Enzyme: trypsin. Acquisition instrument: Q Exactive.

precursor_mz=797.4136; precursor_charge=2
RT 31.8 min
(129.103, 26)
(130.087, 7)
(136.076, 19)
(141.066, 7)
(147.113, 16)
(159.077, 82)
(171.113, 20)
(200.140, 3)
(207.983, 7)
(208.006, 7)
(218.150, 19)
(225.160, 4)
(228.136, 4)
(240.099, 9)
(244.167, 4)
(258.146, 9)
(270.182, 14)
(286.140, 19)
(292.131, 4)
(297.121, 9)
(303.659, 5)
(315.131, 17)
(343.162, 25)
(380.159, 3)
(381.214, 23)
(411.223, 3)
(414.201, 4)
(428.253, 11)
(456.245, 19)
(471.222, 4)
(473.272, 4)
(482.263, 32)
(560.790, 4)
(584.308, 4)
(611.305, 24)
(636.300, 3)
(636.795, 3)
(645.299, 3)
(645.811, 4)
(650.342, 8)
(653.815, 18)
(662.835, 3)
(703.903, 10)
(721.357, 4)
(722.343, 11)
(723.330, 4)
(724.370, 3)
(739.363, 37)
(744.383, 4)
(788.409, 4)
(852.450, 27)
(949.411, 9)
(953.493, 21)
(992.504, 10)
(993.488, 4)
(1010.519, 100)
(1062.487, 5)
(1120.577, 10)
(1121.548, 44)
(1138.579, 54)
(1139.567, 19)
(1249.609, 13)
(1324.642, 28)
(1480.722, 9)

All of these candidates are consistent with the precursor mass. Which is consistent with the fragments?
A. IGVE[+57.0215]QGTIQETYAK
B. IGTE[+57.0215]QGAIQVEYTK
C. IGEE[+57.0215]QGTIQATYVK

Pick A, IGVE[+57.0215]QGTIQETYAK. Match counts for b and y ions: 16 for A, 4 for B and 3 for C.

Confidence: 90%
Fragment assignments: {"1010.52": "y(9)", "159.08": "int(GT)", "1138.58": "y(10)", "1121.55": "y(10)-NH3", "739.36": "y(6)", "482.26": "y(4)", "1324.64": "y(11)", "852.45": "y(7)", "129.10": "y(1)-H2O", "343.16": "int(GVE[+57.0215])", "611.31": "y(5)", "381.21": "y(3)", "953.49": "y(8)", "171.11": "b(2)", "456.25": "b(4)", "286.14": "int(VE[+57.0215])", "218.15": "y(2)", "136.08": "Y immonium", "653.82": "y(11)-H2O++", "315.13": "int(E[+57.0215]Q)", "147.11": "y(1)", "270.18": "b(3)", "722.34": "y(6)-NH3", "428.25": "a(4)", "1120.58": "y(10)-H2O", "992.50": "y(9)-H2O", "1480.72": "y(13)", "258.15": "int(VE[+57.0215]-CO)", "297.12": "int(E[+57.0215]Q-H2O)", "130.09": "y(1)-NH3", "141.07": "int(GT-H2O)", "721.36": "y(6)-H2O", "584.31": "b(5)", "993.49": "y(9)-NH3", "560.79": "y(10)-H2O++", "788.41": "parent-H2O++", "414.20": "int(VE[+57.0215]Q)", "471.22": "int(GVE[+57.0215]Q)", "724.37": "b(7)-H2O", "200.14": "y(2)-H2O"}